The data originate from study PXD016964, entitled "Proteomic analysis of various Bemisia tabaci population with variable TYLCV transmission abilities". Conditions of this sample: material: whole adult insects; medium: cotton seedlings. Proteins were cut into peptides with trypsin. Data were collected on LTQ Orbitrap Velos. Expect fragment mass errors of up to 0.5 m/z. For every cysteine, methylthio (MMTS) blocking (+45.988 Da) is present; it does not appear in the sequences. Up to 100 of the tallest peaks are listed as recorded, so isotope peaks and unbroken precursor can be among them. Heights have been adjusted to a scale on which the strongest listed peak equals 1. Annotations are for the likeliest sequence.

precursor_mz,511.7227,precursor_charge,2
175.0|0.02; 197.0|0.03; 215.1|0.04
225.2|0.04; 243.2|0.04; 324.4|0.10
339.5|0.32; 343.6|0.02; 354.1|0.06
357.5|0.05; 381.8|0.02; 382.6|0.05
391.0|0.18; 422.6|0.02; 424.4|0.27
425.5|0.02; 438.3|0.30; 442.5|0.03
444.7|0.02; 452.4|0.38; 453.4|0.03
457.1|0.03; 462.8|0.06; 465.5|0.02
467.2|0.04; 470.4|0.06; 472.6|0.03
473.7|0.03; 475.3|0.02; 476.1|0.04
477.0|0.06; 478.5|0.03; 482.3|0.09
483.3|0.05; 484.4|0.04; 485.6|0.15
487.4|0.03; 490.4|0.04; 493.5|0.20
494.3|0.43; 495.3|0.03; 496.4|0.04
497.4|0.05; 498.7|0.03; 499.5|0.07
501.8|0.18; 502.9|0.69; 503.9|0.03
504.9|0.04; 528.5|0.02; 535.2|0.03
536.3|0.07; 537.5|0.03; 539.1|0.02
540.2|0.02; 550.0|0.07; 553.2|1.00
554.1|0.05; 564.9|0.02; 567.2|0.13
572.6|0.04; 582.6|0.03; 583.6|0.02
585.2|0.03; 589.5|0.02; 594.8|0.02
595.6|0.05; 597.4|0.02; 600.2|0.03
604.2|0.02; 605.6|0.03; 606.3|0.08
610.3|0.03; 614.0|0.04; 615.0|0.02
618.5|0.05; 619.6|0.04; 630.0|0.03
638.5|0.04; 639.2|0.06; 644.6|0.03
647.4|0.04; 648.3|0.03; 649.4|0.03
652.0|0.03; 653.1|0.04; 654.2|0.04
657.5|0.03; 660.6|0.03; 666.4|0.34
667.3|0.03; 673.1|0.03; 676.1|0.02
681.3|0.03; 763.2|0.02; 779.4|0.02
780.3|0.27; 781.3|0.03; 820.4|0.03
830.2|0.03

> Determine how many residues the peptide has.
It contains 8 residues.

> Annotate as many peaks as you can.
324.4: y2, 438.3: y3, 553.2: y4, 666.4: y5, 780.3: y6, 391.0: y6++, 243.2: b2, 470.4: b4, 339.5: b3-H2O, 452.4: b4-H2O, 567.2: b5-H2O, 502.9: p-H2O++, 554.1: y4 13C, 667.3: y5 13C, 781.3: y6 13C

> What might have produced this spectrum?
ELNLDNCR (99%)

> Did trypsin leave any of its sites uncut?
None were missed.

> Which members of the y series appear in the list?
y2, y3, y4, y5 and y6.

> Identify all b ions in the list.
b2 and b4.

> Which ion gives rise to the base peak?
Ion: y4. m/z: 553.2. Corresponds to the last 4 residues (DNCR), charge 1+.